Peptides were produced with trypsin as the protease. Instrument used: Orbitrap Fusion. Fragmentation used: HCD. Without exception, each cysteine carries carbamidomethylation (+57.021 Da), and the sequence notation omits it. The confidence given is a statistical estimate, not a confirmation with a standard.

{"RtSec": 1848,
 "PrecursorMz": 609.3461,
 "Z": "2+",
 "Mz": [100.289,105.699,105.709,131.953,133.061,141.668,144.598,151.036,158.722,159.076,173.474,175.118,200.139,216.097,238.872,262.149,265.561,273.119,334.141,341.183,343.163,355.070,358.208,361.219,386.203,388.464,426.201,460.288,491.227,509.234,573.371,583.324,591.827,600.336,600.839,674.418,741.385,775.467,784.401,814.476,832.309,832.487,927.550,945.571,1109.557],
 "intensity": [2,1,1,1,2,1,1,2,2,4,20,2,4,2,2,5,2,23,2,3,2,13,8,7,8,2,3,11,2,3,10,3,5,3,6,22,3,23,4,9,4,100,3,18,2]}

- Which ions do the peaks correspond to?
  175.118 (y(1) +R); 262.149 (y(2) +S); 361.219 (y(3) +V); 460.288 (y(4) +V); 573.371 (y(5) +I); 674.418 (y(6) +T); 775.467 (y(7) +T); 832.487 (y(8) +G); 945.571 (y(9) +L); 159.076 (b(2) +TG); 273.119 (b(3) +N); 386.203 (b(4) +L); 814.476 (y(8)-H2O); 426.201 (b(5)-NH3); 358.208 (a(4)); 600.336 (prec-H2O++)

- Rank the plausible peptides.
  TGNLGTTIVVSR
P(correct): 99%

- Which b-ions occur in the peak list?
  b2, b3 and b4.

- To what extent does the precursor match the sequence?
  The computed m/z is 609.3461; the error is therefore +0.1 ppm.

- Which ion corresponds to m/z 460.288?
  For m/z 460.288, the assignment is y(4): the last 4 residues (VVSR), charge 1+.

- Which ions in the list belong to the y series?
  y1, y2, y3, y4, y5, y6, y7, y8 and y9.